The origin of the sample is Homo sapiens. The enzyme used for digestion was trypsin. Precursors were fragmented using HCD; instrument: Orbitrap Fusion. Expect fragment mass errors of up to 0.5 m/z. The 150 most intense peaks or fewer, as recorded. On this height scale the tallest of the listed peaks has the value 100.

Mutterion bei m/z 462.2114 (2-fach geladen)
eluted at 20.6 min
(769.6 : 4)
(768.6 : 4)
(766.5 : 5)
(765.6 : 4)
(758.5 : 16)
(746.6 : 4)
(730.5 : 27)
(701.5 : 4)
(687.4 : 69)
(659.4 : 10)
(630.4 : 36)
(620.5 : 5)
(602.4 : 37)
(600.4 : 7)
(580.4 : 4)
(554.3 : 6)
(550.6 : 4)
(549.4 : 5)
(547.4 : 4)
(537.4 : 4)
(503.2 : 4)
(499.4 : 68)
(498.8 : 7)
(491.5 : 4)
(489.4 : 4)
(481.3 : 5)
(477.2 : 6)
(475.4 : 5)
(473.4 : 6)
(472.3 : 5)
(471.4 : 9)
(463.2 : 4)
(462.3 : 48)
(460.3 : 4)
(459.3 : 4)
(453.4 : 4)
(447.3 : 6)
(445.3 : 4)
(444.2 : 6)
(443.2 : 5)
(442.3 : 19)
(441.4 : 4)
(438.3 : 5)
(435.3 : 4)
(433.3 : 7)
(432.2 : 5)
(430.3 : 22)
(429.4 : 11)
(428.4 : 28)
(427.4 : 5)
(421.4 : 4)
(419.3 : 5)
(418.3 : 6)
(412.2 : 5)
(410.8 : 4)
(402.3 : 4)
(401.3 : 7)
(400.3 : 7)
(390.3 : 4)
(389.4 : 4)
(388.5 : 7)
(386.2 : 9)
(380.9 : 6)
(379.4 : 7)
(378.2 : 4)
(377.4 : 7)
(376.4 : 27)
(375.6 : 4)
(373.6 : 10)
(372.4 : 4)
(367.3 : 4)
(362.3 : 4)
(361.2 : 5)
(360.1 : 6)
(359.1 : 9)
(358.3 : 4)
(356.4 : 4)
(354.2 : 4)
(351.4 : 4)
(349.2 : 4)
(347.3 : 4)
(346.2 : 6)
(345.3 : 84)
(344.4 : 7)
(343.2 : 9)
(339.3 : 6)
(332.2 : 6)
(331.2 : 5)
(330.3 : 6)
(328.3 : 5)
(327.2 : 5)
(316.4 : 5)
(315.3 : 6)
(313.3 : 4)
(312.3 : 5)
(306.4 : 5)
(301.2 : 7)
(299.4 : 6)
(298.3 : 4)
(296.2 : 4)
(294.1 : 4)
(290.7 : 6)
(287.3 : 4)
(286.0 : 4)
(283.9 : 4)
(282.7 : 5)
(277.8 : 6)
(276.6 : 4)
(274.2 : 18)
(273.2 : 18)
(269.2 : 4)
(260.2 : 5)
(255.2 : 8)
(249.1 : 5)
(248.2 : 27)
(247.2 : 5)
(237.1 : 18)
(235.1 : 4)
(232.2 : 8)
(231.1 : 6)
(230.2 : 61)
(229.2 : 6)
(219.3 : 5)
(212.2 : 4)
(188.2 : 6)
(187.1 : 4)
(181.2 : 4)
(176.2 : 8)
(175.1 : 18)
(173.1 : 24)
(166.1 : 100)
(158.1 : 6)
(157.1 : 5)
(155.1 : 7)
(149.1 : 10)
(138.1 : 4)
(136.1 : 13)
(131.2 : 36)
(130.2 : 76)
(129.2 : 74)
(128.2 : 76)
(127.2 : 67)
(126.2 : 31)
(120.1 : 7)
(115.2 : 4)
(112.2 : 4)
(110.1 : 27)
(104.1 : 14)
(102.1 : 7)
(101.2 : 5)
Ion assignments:
  104.1 immonium M
  149.1 y(1)-NH3+
  166.1 y(1)+
  237.1 y(2)+
  294.1 y(3)+
  345.3 b(1)+
  442.3 b(2)+
  443.2 b(2)+ iso1
  471.4 a(3)+
  481.3 b(3)-H2O+
  499.4 b(3)+
  630.4 b(4)+
  659.4 a(5)+
  687.4 b(5)+
  758.5 b(6)+
Peptide call: (tmt)-DPGMGAM(ox) 0.99
PTMs: a TMT 6/10/11-plex tag on the N-terminus and oxidation on M7 | Molecular formula: C34[13C]4H63N8[15N]O13S2 | Monoisotopic mass: 922.4091 Da | Error: -1.0 ppm | Intensity explained: 26% | From protein: 60 kDa heat shock protein, mitochondrial (HSPD1, P10809) | Protein's organism: Homo sapiens | Specificity: one end was not made by the enzyme